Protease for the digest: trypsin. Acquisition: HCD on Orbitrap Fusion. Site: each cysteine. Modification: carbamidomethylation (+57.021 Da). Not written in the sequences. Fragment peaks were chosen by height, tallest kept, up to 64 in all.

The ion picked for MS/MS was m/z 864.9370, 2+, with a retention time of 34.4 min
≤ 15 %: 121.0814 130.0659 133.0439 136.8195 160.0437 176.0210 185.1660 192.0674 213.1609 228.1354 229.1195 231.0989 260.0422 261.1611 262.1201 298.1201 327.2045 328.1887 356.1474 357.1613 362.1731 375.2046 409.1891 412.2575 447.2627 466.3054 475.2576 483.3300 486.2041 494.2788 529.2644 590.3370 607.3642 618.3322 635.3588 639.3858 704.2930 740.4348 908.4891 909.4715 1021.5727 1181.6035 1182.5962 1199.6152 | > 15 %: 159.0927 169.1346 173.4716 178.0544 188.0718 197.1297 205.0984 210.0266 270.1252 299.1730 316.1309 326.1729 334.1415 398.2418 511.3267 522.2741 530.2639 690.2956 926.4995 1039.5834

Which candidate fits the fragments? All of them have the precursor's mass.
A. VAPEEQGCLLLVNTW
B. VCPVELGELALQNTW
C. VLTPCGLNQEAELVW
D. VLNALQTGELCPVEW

D (VLNALQTGELCPVEW).

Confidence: 99%
Assigned peaks:
205.0984  y1
334.1415  y2
530.2639  y4
690.2956  y5
213.1609  b2
327.2045  b3
398.2418  b4
511.3267  b5
639.3858  b6
740.4348  b7
926.4995  b9
1039.5834  b10
1199.6152  b11
316.1309  y2-H2O
908.4891  b9-H2O
909.4715  b9-NH3
1021.5727  b10-H2O
1181.6035  b11-H2O
1182.5962  b11-NH3
185.1660  a2
483.3300  a5
169.1346  internal-PV-CO
197.1297  internal-PV
228.1354  internal-LN
229.1195  internal-VE
299.1730  internal-LNA
326.1729  internal-PVE
357.1613  internal-CPV
412.2575  internal-LNAL
486.2041  internal-CPVE
133.0439  imm C(cam)
159.0927  imm W